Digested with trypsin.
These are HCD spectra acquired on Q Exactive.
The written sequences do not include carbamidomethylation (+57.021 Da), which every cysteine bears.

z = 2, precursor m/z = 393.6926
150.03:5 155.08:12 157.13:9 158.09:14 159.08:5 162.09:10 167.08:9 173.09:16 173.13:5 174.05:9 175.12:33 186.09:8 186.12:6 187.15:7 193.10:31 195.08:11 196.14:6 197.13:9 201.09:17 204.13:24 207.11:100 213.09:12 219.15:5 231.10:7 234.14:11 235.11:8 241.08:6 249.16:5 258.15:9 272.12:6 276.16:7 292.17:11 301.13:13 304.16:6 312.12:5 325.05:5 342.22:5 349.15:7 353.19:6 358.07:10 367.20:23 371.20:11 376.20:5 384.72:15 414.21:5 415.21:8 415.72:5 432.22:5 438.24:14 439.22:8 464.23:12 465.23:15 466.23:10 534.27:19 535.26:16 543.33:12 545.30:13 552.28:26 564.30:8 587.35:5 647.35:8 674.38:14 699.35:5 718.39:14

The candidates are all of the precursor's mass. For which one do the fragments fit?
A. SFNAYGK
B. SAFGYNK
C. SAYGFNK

Answer: A

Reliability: probable
Identified fragments:
  204.13 y2 +GK
  367.20 y3 +Y
  438.24 y4 +A
  552.28 y5 +N
  699.35 y6 +F
  235.11 b2 +SF
  349.15 b3 +N
  186.12 y2-H2O
  535.26 y5-NH3
  207.11 a2
Likely interfering peptide: EEAEALYHSK (3+, m/z 392.86): y2 234.14, y3 371.20, y4 534.27, y5 647.35, y6 718.39